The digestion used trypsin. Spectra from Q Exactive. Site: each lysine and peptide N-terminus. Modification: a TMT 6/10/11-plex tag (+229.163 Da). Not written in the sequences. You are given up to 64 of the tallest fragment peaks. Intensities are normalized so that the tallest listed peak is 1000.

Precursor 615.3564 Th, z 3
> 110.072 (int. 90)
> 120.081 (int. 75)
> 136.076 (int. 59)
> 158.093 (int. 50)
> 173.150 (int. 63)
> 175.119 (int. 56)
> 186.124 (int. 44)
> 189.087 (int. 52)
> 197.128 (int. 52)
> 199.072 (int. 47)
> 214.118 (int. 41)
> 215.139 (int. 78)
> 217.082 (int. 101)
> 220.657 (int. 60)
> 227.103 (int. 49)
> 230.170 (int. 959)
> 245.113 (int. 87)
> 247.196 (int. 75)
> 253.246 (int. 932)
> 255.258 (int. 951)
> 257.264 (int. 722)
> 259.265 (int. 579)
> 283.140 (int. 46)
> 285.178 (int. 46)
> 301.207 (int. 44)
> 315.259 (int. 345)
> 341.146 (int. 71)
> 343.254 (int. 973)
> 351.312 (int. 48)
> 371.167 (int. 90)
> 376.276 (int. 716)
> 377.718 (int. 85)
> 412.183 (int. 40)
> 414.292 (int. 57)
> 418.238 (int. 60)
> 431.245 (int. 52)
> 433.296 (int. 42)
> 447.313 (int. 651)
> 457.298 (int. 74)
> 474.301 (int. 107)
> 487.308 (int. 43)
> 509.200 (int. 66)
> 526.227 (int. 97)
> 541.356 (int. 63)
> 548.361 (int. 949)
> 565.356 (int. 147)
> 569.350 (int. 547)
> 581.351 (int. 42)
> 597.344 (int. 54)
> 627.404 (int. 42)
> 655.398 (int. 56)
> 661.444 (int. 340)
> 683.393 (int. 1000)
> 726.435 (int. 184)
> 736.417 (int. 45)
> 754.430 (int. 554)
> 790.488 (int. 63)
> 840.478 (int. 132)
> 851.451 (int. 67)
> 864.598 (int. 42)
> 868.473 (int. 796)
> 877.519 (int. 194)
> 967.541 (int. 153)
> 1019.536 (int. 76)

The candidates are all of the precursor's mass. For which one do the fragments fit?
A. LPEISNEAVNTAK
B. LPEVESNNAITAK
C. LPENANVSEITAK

Best fit: C

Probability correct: 99%
Assigned peaks: {"186.124": "int NV-CO", "189.087": "int SE-CO", "197.128": "int IT-H2O", "199.072": "int SE-H2O", "214.118": "int NV", "215.139": "int IT", "217.082": "int SE", "227.103": "int PE", "230.170": "intact tag", "315.259": "a1", "341.146": "int PEN", "343.254": "b1", "376.276": "y1", "412.183": "int PENA", "447.313": "y2", "526.227": "int PENAN", "541.356": "a3", "548.361": "y3", "569.350": "b3", "655.398": "a4", "661.444": "y4", "683.393": "b4", "726.435": "a5", "736.417": "b5-H2O", "754.430": "b5", "790.488": "y5", "840.478": "a6", "851.451": "b6-NH3", "868.473": "b6", "877.519": "y6", "967.541": "b7"}